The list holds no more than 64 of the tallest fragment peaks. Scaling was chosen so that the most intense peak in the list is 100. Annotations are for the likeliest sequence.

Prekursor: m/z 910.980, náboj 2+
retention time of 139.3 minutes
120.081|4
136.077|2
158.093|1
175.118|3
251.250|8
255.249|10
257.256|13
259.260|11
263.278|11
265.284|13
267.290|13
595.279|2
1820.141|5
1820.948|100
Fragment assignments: 175.118 [y(1) +R], 595.279 [y(5)], 158.093 [y(1)-NH3], 1820.948 [prec], 120.081 [F immonium], 136.077 [Y immonium]
Peptide candidates:
- [TMTpro]-AGFFGTIVEYGAER	60%
Precursor neutral mass: 1819.945 Da

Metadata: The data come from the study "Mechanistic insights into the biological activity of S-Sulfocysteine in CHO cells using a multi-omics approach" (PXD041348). The biological source of the sample is Cricetulus griseus. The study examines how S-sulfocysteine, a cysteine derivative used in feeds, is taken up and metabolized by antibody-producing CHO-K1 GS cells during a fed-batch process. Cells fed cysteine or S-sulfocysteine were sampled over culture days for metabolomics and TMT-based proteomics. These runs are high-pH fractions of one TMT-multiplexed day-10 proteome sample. Protease used: trypsin. MS/MS acquired on timsTOF Pro.